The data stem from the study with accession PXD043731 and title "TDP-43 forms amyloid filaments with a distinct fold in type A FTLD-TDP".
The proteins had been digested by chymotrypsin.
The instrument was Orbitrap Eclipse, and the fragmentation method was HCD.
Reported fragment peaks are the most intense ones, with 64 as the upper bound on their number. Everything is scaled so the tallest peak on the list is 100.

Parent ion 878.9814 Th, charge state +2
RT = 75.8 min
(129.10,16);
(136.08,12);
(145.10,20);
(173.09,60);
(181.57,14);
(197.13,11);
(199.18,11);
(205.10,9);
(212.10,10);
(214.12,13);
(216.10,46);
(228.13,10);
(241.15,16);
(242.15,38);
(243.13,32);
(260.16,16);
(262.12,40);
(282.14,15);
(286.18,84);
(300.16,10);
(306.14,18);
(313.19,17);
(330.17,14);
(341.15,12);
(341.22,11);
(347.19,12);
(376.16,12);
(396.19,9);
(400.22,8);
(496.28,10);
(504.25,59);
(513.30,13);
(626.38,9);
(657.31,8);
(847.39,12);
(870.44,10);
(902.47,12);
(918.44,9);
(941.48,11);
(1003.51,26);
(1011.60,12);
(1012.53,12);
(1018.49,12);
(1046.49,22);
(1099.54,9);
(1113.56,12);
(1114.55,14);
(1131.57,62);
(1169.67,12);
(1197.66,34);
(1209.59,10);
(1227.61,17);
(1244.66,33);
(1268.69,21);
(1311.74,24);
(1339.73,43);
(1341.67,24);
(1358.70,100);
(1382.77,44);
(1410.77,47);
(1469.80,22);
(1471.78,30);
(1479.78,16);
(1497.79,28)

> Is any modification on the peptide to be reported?
No, none to report.

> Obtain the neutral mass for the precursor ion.
Subtract 1.00728 from the m/z and multiply the result by 2: 1755.948 Da.

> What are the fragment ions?
y2 +QL (260.16) | y3 +S (347.19) | y9 (902.47) | y10 +T (1003.51) | y11 +Q (1131.57) | y12 +I (1244.66) | y13 +N (1358.70) | y14 +I (1471.78) | b2 +TA (173.09) | b3 +L (286.18) | b5 +IN (513.30) | b9 (1011.60) | b11 +GE (1197.66) | b12 +A (1268.69) | b13 +A (1339.73) | b14 +A (1410.77) | b15 +S (1497.79) | y2-H2O (242.15) | y2-NH3 (243.13) | y3-NH3 (330.17) | y4-H2O (400.22) | y11-H2O (1113.56) | y11-NH3 (1114.55) | y13-NH3 (1341.67) | b5-NH3 (496.28) | b15-H2O (1479.78) | a2 (145.10) | a11 (1169.67) | a13 (1311.74) | a14 (1382.77) | a15 (1469.80) | internal-AAA (214.12) | internal-SQ (216.10) | internal-IN (228.13) | internal-LIN (341.22)

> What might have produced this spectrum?
TALINIQTRGEAAASQL (99%)